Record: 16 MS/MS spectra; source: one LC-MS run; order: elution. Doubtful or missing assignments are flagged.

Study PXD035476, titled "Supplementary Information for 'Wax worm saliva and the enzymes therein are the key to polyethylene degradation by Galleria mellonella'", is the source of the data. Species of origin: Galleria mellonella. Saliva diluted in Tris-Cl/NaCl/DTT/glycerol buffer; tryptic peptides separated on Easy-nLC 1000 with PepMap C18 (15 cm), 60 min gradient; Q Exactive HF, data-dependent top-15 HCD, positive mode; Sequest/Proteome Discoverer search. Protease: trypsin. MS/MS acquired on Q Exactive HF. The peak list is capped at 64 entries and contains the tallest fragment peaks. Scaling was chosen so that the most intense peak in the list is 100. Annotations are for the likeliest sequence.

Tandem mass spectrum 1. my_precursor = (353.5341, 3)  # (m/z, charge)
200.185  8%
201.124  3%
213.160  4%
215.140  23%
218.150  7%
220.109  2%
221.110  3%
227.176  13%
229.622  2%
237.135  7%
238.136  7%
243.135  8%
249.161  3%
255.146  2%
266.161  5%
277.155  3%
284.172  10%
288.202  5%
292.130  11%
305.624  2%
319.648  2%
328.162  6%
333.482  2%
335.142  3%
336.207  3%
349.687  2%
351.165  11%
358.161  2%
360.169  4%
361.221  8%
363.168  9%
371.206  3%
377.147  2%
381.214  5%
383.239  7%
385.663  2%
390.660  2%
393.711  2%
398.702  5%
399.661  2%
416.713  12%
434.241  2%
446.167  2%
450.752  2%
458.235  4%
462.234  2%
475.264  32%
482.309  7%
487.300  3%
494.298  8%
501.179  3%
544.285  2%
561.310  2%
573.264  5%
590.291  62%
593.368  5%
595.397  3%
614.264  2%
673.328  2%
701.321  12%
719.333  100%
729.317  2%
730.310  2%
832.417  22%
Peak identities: 215.140 [int. LE-CO]; 227.176 [b2]; 229.622 [y3-NH3^2]; 238.136 [y3^2]; 243.135 [int. LE]; 351.165 [y5-H2O^2]; 358.161 [int. LED]; 360.169 [y5^2]; 361.221 [y2]; 416.713 [y6^2]; 458.235 [y3-NH3]; 475.264 [y3]; 573.264 [y4-NH3]; 590.291 [y4]; 701.321 [y5-H2O]; 719.333 [y5]; 832.417 [y6]
Leading candidate: LLLEDNK[Carboxymethyl]R
Match probability: 0.75
Measured neutral mass: 1057.580 Da

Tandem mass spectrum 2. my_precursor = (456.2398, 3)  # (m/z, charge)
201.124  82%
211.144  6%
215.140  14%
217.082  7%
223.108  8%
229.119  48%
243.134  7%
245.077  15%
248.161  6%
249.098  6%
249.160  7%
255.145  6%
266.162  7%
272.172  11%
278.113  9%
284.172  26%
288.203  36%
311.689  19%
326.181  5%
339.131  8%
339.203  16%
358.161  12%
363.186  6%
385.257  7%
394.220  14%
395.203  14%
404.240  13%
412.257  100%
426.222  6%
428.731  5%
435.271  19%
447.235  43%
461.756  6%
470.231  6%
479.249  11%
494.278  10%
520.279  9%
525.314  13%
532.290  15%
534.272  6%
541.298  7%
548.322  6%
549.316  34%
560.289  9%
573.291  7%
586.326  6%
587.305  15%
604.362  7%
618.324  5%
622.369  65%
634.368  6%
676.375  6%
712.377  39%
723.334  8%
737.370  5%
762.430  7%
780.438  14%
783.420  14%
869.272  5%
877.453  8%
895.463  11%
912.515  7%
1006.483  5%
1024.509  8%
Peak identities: 201.124 [a2]; 229.119 [b2]; 266.162 [y2-H2O]; 284.172 [y2]; 311.689 [y5^2]; 339.203 [int. PLQ]; 358.161 [int. DLE]; 394.220 [y3-H2O]; 395.203 [y3-NH3]; 525.314 [y4]; 560.289 [y10-H2O^2]; 622.369 [y5]; 762.430 [y7-H2O]; 780.438 [y7]; 877.453 [y8-H2O]; 895.463 [y8]; 1024.509 [y9]
Leading candidate: IDLEDGTPLQHK via the M+1 peak
Match probability: 0.99
Molecular formula: C59H96N16O21
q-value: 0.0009
Protein's organism: Galleria mellonella
Measured neutral mass: 1365.698 Da (M+1 peak)

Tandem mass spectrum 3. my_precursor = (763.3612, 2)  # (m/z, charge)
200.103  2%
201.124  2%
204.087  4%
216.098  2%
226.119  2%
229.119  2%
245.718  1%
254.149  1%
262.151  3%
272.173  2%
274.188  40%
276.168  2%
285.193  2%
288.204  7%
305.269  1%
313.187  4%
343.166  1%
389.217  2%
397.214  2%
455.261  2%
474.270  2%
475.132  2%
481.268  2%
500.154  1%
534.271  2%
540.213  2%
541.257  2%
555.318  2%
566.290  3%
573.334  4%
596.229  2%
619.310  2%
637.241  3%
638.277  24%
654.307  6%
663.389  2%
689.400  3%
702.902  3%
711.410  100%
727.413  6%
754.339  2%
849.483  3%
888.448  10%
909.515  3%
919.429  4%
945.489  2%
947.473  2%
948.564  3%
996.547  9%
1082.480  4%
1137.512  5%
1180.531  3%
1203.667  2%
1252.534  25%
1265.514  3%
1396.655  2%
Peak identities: no ion series assigned
Leading candidate: no peptide assigned
Measured neutral mass: 1524.708 Da

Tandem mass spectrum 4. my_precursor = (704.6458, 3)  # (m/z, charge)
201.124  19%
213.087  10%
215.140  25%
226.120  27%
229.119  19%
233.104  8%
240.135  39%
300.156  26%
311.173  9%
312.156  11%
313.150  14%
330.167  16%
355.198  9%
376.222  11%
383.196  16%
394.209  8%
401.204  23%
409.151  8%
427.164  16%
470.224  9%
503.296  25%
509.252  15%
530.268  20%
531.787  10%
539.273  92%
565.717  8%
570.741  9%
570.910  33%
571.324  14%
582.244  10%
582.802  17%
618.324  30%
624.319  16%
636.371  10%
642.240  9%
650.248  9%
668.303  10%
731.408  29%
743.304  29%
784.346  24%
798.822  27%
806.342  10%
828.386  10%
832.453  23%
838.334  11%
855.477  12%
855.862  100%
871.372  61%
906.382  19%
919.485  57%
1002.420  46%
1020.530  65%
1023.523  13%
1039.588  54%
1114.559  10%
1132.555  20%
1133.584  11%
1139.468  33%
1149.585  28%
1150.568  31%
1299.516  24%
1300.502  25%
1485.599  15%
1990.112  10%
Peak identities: 300.156 [b3]; 312.156 [int. DLT-H2O]; 313.150 [int. PQS]; 330.167 [int. DLT]; 383.196 [b4-H2O]; 401.204 [b4]; 582.244 [y4-NH3]; 650.248 [y10^2]; 743.304 [y12^2]; 784.346 [y6]; 798.822 [y13-NH3^2]; 855.862 [y14^2]; 871.372 [y7]; 906.382 [y15^2]; 1002.420 [y8]; 1139.468 [y9]; 1299.516 [y10]; 1485.599 [y12]
Leading candidate: ADLTPQSVC[Carbamidomethyl]HMSGQC[Carbamidomethyl]TYR via the M+1 peak
Match probability: 0.90
Molecular formula: C85H135N27O30S3
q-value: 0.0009
Protein's organism: Galleria mellonella
Measured neutral mass: 2110.916 Da (M+1 peak)

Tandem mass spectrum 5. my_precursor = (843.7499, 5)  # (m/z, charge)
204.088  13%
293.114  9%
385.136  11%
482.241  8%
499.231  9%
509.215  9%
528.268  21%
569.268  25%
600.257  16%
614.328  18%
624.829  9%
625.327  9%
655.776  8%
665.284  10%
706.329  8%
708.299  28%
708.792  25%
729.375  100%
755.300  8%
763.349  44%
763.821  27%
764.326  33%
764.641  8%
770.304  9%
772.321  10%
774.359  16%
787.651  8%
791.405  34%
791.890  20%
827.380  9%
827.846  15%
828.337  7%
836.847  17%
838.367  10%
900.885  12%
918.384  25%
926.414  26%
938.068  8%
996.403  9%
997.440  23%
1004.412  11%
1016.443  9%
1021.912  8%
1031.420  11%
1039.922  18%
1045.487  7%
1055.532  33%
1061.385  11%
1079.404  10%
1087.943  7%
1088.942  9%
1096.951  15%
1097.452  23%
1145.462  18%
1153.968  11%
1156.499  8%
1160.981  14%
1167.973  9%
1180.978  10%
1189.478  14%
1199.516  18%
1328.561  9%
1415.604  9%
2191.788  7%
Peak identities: 293.114 [int. YE]; 385.136 [b4-H2O]; 482.241 [y4]; 499.231 [y9^2]; 569.268 [y5]; 600.257 [y11^2]; 655.776 [y12-H2O^2]; 706.329 [y6]; 708.299 [y13^2]; 763.349 [y7]; 763.821 [y14-NH3^2]; 764.326 [y14-NH3^2 M+1]; 772.321 [y14^2]; 827.846 [y15-H2O^2]; 828.337 [y15-NH3^2]; 836.847 [y15^2]; 918.384 [y16^2]; 926.414 [y8]; 996.403 [y27^3]; 997.440 [y9]; 1004.412 [b18^2]; 1031.420 [b19-NH3^2]; 1039.922 [b19^2]; 1061.385 [b10-H2O]; 1079.404 [b10]; 1087.943 [b20-H2O^2]; 1096.951 [b20^2]; 1097.452 [b20^2 M+1]; 1145.462 [b21-NH3^2]; 1153.968 [b21^2]; 1180.978 [b22-NH3^2]; 1189.478 [b22^2]; 1199.516 [y11]; 1328.561 [y12]; 1415.604 [y13]
Leading candidate: ESDAYSHSSDFSNSHLENANNAYEQSESDAYGHSSGYR via the M+2 peak
Match probability: 0.90
Molecular formula: C174H242N52O72
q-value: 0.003
Protein's organism: Galleria mellonella
Measured neutral mass: 4213.713 Da (M+2 peak)

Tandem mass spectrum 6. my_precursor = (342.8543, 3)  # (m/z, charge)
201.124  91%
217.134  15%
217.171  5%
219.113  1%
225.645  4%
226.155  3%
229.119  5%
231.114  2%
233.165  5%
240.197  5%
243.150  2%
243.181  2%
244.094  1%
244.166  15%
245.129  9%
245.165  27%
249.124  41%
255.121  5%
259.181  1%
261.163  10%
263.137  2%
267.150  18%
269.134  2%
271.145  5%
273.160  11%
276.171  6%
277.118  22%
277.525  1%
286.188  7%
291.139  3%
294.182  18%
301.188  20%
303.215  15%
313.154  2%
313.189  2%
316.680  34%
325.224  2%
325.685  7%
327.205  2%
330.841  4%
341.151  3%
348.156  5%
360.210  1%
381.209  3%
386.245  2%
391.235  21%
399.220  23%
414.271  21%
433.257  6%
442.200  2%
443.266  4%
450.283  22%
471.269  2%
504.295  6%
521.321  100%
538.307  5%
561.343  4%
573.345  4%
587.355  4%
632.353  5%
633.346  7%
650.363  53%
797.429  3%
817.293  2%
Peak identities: 201.124 [a2]; 217.134 [y3-NH3^2]; 219.113 [int. AF]; 225.645 [y3^2]; 229.119 [b2]; 249.124 [int. FE-CO]; 261.163 [y4^2]; 276.171 [int. FK]; 277.118 [int. FE]; 286.188 [y2-NH3]; 303.215 [y2]; 316.680 [y5-H2O^2]; 325.685 [y5^2]; 348.156 [int. FEA]; 399.220 [y6^2]; 433.257 [y3-NH3]; 450.283 [y3]; 504.295 [y4-NH3]; 521.321 [y4]; 632.353 [y5-H2O]; 650.363 [y5]; 797.429 [y6]
Leading candidate: DLFEAFKR via the M+1 peak
Match probability: 0.99
Molecular formula: C48H72N12O13
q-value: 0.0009
Protein's organism: Galleria mellonella
Measured neutral mass: 1025.541 Da (M+1 peak)

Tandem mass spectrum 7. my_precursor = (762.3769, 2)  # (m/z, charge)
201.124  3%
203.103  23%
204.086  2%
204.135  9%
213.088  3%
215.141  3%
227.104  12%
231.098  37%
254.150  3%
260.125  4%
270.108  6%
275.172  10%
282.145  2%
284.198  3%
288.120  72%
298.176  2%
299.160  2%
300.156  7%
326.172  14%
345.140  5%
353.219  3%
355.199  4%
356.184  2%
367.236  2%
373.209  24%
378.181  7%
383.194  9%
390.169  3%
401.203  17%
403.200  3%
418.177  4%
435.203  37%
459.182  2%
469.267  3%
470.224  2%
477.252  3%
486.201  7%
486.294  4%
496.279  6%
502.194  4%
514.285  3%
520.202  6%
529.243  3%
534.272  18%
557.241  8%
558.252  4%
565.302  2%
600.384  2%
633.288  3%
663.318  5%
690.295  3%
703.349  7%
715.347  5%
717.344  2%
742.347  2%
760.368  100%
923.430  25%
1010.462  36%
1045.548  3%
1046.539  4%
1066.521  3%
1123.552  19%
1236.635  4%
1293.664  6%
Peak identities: no ion series assigned
Leading candidate: unknown
Measured neutral mass: 1522.739 Da

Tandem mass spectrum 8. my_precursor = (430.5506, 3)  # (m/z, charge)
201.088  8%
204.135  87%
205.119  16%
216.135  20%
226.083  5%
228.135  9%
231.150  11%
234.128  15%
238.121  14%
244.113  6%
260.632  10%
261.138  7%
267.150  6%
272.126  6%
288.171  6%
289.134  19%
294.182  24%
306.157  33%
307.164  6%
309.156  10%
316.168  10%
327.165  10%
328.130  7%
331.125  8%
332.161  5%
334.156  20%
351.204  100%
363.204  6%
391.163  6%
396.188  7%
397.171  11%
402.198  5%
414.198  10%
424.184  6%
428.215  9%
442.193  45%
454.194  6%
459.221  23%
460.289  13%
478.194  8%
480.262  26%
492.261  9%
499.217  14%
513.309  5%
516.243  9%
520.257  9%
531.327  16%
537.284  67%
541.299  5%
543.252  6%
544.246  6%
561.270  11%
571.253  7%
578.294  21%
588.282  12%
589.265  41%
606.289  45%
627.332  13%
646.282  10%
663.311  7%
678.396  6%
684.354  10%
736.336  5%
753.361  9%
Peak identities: 204.135 [y1]; 216.135 [b2]; 260.632 [y3-NH3^2]; 327.165 [b3-H2O]; 331.125 [int. SEN]; 334.156 [int. FW]; 351.204 [y2]; 391.163 [int. ENF]; 442.193 [b4-NH3]; 459.221 [b4]; 478.194 [int. SENF]; 520.257 [y3-NH3]; 537.284 [y3]; 578.294 [a5]; 588.282 [b5-H2O]; 589.265 [b5-NH3]; 606.289 [b5]; 684.354 [y4]; 736.336 [b6-NH3]; 753.361 [b6]
Leading candidate: KSENFFWFK[Carbamidomethyl]
Match probability: 0.40
Measured neutral mass: 1288.630 Da

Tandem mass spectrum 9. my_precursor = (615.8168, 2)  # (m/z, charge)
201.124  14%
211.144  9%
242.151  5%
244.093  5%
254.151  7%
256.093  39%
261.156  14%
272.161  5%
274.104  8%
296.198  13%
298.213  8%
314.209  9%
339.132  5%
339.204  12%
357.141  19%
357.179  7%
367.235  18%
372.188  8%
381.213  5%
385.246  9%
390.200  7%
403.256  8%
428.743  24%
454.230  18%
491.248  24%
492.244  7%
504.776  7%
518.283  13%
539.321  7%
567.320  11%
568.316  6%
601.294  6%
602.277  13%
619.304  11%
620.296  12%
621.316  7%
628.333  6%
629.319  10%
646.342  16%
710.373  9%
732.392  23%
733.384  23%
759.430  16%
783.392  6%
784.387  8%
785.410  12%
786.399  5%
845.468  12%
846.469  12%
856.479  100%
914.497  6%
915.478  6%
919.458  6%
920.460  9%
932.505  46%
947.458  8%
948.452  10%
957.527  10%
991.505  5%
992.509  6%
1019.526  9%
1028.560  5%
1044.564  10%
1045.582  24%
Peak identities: 256.093 [b3-H2O]; 272.161 [y2-H2O]; 274.104 [b3]; 339.204 [int. PLQ]; 357.141 [b4-H2O]; 357.179 [int. LQD]; 385.246 [y3-H2O]; 403.256 [y3]; 428.743 [y7^2]; 454.230 [int. PLQD]; 518.283 [y4]; 628.333 [y5-H2O]; 629.319 [y5-NH3]; 646.342 [y5]; 710.373 [int. PLQDLE[Methyl]]; 759.430 [y6]; 856.479 [y7]; 957.527 [y8]; 1044.564 [y9]
Leading candidate: DASTPLQDLE[Methyl]K
Match probability: 0.90
Molecular formula: C52H87N13O21
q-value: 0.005
Measured neutral mass: 1229.619 Da

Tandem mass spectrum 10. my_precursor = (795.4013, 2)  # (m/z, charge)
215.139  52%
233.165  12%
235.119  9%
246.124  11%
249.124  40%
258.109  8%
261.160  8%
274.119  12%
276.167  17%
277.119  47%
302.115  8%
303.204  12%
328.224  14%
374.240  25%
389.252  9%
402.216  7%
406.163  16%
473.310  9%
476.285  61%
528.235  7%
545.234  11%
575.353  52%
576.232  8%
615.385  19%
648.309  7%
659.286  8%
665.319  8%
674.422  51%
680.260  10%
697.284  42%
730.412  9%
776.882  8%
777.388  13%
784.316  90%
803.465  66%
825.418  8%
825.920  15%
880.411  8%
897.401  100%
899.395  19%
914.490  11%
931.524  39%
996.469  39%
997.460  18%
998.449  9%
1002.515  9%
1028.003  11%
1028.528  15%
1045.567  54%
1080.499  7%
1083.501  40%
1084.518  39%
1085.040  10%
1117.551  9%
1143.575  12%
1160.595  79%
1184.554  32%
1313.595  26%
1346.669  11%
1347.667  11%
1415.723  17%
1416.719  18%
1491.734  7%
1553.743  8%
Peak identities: 276.167 [y2]; 389.252 [y3]; 476.285 [y4]; 545.234 [b5]; 575.353 [y5]; 659.286 [b6]; 674.422 [y6]; 803.465 [y7]; 914.490 [y8-NH3]; 931.524 [y8]; 1045.567 [y9]; 1143.575 [y10-NH3]; 1160.595 [y10]; 1346.669 [y11]; 1347.667 [y11 M+1]
Leading candidate: VGSWDNQEVVSLTR
Match probability: 0.75
Measured neutral mass: 1588.788 Da

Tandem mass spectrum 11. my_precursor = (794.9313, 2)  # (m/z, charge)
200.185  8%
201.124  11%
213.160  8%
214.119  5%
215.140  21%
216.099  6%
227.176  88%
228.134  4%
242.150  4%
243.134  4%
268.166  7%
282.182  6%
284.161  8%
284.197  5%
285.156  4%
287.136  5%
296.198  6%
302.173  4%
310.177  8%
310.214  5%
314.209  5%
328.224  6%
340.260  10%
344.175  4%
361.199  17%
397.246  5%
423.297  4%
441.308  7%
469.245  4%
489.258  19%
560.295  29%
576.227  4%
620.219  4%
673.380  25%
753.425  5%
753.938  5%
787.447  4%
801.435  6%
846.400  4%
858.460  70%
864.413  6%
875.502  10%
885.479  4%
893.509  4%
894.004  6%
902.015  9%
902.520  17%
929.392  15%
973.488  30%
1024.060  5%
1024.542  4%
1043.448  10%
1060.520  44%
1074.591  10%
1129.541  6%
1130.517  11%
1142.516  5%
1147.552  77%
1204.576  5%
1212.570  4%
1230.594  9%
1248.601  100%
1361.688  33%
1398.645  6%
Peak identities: 215.140 [int. IT]; 227.176 [b2]; 242.150 [int. QL]; 284.161 [int. ITS-H2O]; 302.173 [int. ITS]; 310.214 [int. LIT-H2O]; 328.224 [int. LIT]; 340.260 [b3]; 344.175 [y2-NH3]; 361.199 [y2]; 423.297 [b4-H2O]; 441.308 [b4]; 489.258 [y3]; 560.295 [y4]; 673.380 [y5]; 801.435 [y6]; 858.460 [y7]; 973.488 [y8]; 1060.520 [y9]; 1129.541 [y10-H2O]; 1130.517 [y10-NH3]; 1147.552 [y10]; 1230.594 [y11-H2O]; 1248.601 [y11]; 1361.688 [y12]
Leading candidate: LLITSSDGQLAQWR via the M+1 peak
Match probability: 0.99
Molecular formula: C70H114N20O22
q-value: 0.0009
Measured neutral mass: 1587.848 Da (M+1 peak)

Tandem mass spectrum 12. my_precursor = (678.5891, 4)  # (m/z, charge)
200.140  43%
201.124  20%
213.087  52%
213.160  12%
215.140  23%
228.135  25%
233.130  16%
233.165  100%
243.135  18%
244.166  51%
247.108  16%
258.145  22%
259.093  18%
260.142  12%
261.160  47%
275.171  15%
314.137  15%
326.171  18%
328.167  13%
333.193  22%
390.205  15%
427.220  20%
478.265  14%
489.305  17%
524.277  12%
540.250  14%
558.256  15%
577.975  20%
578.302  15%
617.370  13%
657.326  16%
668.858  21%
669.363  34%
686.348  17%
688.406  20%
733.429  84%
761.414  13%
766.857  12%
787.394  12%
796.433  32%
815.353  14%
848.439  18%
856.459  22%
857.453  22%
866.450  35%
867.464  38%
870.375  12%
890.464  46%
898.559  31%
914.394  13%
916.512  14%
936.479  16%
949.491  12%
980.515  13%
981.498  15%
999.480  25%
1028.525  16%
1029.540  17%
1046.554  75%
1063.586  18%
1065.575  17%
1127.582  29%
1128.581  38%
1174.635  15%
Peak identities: 233.165 [a2]; 258.145 [y2-NH3]; 261.160 [b2]; 275.171 [y2]; 314.137 [int. TPD]; 326.171 [int. PDL]; 390.205 [b3]; 427.220 [int. TPDL]; 489.305 [y4]; 558.256 [int. PTDPF]; 577.975 [y15^3]; 733.429 [y6]; 848.439 [y7]; 857.453 [y15-H2O^2]; 866.450 [y15^2]; 936.479 [y17-H2O^2]; 949.491 [y8]; 1028.525 [y9-H2O]; 1029.540 [y9-NH3]; 1046.554 [y9]; 1174.635 [y10]
Leading candidate: FLEESSQGTPDLTMKPTDPFTIQK via the M+1 peak
Match probability: 0.85
Molecular formula: C120H188N28O41S
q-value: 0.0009
Protein's organism: Galleria mellonella
Measured neutral mass: 2710.327 Da (M+1 peak)

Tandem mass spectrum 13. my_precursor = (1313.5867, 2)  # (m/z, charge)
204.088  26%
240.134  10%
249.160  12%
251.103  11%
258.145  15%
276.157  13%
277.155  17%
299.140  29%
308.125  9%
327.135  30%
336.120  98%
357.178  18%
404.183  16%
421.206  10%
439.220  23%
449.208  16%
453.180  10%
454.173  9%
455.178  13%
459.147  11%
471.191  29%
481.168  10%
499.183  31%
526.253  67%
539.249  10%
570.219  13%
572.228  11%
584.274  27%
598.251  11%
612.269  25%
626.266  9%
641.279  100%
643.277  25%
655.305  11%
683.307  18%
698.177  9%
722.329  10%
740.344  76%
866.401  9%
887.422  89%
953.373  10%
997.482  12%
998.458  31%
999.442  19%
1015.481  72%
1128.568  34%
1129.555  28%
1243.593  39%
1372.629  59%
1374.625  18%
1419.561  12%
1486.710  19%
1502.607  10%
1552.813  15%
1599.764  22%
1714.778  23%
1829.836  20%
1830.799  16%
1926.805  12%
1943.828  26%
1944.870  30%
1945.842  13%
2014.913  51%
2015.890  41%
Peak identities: 249.160 [int. YL-CO]; 251.103 [int. SY]; 258.145 [y2-H2O]; 276.157 [y2]; 277.155 [int. YL]; 299.140 [int. YY-CO]; 308.125 [a3]; 327.135 [int. YY]; 336.120 [b3]; 357.178 [int. NIE]; 421.206 [y3-H2O]; 439.220 [y3]; 449.208 [int. FVDS]; 459.147 [int. NDDN]; 471.191 [a4]; 481.168 [b4-H2O]; 499.183 [b4]; 526.253 [y4]; 584.274 [a5]; 612.269 [b5]; 641.279 [y5]; 683.307 [b6]; 722.329 [y6-H2O]; 740.344 [y6]; 887.422 [y7]; 997.482 [y8-H2O]; 998.458 [y8-NH3]; 999.442 [y17-NH3^2]; 1015.481 [y8]; 1128.568 [y9]; 1243.593 [y10]; 1372.629 [y11]; 1599.764 [y13]; 1714.778 [y14]; 1829.836 [y15]; 1926.805 [y16-NH3]; 1943.828 [y16]; 2014.913 [y17]
Leading candidate: GDYYLANDDNIEDIQFVDSYEK
Match probability: 0.99
Molecular formula: C116H164N26O44
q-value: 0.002
Protein's organism: Galleria mellonella
Measured neutral mass: 2625.159 Da

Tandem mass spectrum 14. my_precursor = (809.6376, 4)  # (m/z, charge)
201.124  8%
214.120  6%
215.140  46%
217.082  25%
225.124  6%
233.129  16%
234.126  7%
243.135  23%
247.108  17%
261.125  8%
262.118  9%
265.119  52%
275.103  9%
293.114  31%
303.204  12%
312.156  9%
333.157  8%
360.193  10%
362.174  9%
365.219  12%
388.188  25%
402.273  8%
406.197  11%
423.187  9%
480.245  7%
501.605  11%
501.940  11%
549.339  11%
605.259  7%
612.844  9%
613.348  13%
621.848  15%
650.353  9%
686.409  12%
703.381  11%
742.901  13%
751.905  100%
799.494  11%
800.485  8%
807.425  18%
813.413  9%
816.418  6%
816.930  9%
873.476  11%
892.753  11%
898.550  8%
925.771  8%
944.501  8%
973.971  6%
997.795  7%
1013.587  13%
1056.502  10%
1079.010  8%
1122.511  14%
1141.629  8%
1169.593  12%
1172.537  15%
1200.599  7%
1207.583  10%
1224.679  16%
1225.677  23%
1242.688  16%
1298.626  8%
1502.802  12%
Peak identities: 201.124 [y2-NH3]; 215.140 [a2]; 225.124 [b2-H2O]; 243.135 [b2]; 312.156 [b3-H2O]; 333.157 [int. NFA]; 365.219 [y3]; 480.245 [y4]; 650.353 [y6]; 813.413 [y7]; 1056.502 [y9]; 1079.010 [y18^2]; 1122.511 [y19^2]; 1169.593 [y10]; 1207.583 [y21^2]; 1298.626 [y11]
Leading candidate: ELSEVNFAVSDKDDFTHELNEYGIDFAK via the M+3 peak
Match probability: 0.85
Molecular formula: C144H210N34O51
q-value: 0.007
Protein's organism: Galleria mellonella
Measured neutral mass: 3234.521 Da (M+3 peak)

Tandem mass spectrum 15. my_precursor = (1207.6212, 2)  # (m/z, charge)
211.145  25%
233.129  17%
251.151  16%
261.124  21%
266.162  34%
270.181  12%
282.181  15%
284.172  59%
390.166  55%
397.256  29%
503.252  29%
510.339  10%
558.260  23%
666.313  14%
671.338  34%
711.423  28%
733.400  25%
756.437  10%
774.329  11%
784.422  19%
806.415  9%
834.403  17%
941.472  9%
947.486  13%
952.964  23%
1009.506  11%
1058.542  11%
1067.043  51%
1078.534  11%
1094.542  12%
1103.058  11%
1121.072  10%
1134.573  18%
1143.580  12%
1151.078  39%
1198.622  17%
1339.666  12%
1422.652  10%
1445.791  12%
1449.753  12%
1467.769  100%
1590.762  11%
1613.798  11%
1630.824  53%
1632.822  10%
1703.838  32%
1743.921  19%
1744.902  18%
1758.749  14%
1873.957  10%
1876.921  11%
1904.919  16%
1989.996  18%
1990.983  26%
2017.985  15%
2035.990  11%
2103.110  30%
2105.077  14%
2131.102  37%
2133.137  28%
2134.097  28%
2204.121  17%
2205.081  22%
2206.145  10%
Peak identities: 211.145 [b2]; 233.129 [int. PY-CO]; 251.151 [int. LH]; 261.124 [int. PY]; 266.162 [y2-H2O]; 282.181 [b3]; 284.172 [y2]; 390.166 [int. PYE]; 397.256 [y3]; 503.252 [int. PYEI]; 510.339 [y4]; 558.260 [int. PAPYE]; 666.313 [int. PYEIY]; 671.338 [b6]; 711.423 [y6]; 784.422 [b7]; 947.486 [b8]; 1009.506 [y16-H2O^2]; 1058.542 [y17-NH3^2]; 1067.043 [y17^2]; 1094.542 [y9]; 1134.573 [b19^2]; 1151.078 [y19^2]; 1198.622 [precursor-H2O^2]; 1449.753 [b12-H2O]; 1467.769 [b12]; 1613.798 [y13-NH3]; 1630.824 [y13]; 1703.838 [b14]; 1743.921 [y14]; 1876.921 [a16]; 1904.919 [b16]; 1989.996 [a17]; 1990.983 [a17 M+1]; 2017.985 [b17]; 2035.990 [y16]; 2131.102 [b18]; 2204.121 [y18]
Leading candidate: IPAPYEIYPYLFVDSNILHK plus a sodium ion in place of a proton (+21.982 Da), site not determined
Match probability: 0.90
Protein's organism: Galleria mellonella
Measured neutral mass: 2413.228 Da

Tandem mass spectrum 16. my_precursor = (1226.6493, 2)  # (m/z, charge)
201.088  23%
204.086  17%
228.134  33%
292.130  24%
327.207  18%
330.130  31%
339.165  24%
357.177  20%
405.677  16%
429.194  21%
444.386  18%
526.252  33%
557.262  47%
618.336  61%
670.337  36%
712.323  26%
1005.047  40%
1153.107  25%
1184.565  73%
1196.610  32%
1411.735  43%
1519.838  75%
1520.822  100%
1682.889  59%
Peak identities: 201.088 [b2]; 228.134 [int. IN]; 327.207 [int. NLV]; 330.130 [b3]; 339.165 [int. EIN-H2O]; 357.177 [int. EIN]; 526.252 [y4]; 557.262 [b5]; 670.337 [b6]; 712.323 [y5]; 1005.047 [y17^2]; 1153.107 [b20^2]; 1184.565 [y9]; 1411.735 [y11]; 1682.889 [y14]
Leading candidate: AEEINLVTGIVKPFEVWYSEK via the M+1 peak
Match probability: 0.99
Molecular formula: C115H175N25O34
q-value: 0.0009
Protein's organism: Galleria mellonella
Measured neutral mass: 2451.284 Da (M+1 peak)